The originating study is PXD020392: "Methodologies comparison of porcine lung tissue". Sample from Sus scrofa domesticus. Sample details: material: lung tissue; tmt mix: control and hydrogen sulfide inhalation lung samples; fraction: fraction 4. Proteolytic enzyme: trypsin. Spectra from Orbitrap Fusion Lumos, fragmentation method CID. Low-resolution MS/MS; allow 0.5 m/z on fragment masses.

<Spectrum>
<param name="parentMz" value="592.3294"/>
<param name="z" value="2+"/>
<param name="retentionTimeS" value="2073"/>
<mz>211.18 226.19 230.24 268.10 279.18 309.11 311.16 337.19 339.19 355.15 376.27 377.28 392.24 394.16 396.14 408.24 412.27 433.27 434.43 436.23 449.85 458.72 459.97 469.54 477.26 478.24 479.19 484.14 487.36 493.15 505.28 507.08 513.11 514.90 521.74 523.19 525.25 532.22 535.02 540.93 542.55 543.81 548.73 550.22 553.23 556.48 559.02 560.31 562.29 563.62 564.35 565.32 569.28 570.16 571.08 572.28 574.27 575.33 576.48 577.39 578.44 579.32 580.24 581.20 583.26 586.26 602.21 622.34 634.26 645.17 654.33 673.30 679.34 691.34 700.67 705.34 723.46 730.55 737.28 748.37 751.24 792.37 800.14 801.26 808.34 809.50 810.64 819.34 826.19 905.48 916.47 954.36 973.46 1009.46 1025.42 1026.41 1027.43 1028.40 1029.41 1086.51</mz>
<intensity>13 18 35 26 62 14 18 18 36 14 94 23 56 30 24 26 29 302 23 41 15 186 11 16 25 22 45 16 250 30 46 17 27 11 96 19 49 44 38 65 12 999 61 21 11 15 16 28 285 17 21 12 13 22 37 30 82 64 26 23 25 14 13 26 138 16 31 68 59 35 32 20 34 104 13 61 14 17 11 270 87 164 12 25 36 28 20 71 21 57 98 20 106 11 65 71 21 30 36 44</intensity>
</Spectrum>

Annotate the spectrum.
[(376.27, "y1 +K[+229.1629]"), (505.28, "y2 +E"), (634.26, "y3 +E"), (705.34, "y4 +A"), (792.37, "y5 +S"), (905.48, "y6 +L"), (521.74, "y7(2+) +H"), (279.18, "b2 +[+42.0106]-VH"), (392.24, "b3 +L"), (479.19, "b4 +S"), (550.22, "b5 +A"), (679.34, "b6 +E"), (808.34, "b7 +E"), (532.22, "b5-H2O"), (583.26, "prec-H2O(2+)"), (377.28, "y1 13C")]

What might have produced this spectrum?
[+42.0106]-VHLSAEEK[+229.1629] - 99%

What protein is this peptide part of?
Hemoglobin subunit beta (HBB, P02067), residues 2 to 9 (not unique: other genes encoding it, 9).

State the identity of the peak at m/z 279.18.
At m/z 279.18: b2, corresponding to the first 2 residues (VH), charge 1+.